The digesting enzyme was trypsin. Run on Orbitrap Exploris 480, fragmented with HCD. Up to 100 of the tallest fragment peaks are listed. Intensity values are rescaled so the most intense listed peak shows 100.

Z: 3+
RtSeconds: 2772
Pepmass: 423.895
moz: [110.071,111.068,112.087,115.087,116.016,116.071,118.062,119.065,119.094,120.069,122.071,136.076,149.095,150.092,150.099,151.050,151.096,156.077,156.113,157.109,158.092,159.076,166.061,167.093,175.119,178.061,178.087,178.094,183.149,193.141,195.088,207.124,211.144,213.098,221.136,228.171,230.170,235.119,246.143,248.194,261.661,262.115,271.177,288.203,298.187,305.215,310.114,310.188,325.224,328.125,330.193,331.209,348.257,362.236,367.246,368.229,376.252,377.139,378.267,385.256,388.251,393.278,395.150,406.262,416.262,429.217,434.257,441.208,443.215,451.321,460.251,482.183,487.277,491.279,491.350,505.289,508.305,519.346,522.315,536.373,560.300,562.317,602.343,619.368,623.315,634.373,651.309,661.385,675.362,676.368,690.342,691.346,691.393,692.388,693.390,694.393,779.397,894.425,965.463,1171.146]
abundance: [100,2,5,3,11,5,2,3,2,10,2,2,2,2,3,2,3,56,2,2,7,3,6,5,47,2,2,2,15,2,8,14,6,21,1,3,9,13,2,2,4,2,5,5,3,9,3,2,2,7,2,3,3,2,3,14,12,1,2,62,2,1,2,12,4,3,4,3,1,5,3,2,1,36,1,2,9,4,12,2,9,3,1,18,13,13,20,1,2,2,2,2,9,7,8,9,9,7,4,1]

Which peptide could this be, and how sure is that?
* (tmtpro)-ADC(cam)PHPIR	99%

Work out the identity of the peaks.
{"110.07": "imm. H", "385.26": "y3", "175.12": "y1", "491.28": "b2", "651.31": "b3", "619.37": "y5", "183.15": "int. PI-CO", "368.23": "y3-NH3", "207.12": "int. PH-CO", "623.32": "a3", "235.12": "int. PH", "522.32": "y4", "376.25": "b1", "779.40": "y6", "305.22": "intact tag", "158.09": "y1-NH3", "894.43": "y7", "211.14": "int. PI", "271.18": "y2-NH3", "112.09": "imm. R-NH3", "288.20": "y2", "261.66": "y4++", "367.25": "y3-H2O", "348.26": "a1", "505.29": "y4-NH3", "395.15": "int. C(cam)PH", "157.11": "y1-H2O", "310.19": "y5++", "443.22": "b5++", "602.34": "y5-NH3"}

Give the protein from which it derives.
Trafficking protein particle complex subunit 11 (TRAPPC11, Q7Z392), residues 613 to 620.